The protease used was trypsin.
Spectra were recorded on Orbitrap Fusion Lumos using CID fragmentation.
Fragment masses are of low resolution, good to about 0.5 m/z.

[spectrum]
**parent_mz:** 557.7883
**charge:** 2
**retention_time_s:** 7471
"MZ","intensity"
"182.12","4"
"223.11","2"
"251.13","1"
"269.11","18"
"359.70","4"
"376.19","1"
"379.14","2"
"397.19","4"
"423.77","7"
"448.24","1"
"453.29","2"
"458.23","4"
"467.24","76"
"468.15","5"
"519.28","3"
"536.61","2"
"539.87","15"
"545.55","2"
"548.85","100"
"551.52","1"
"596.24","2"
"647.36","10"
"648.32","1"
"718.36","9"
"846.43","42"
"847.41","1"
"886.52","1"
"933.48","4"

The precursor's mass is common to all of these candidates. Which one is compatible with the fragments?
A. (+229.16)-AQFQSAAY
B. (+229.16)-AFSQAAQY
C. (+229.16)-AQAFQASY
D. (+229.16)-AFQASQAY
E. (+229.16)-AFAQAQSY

Option: E; peptide: (+229.16)-AFAQAQSY. Looking at matched b and y ions, we get 2 for A, 3 for B, 6 for C, 5 for D and 11 for E.

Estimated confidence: 0.99
Annotated peaks: 182.12 y1+, 269.11 y2+, 397.19 y3+, 448.24 b2+, 519.28 b3+, 548.85 precursor-H2O++, 647.36 b4+, 648.32 b4+ M+1, 718.36 b5+, 846.43 b6+, 847.41 b6+ M+1, 933.48 b7+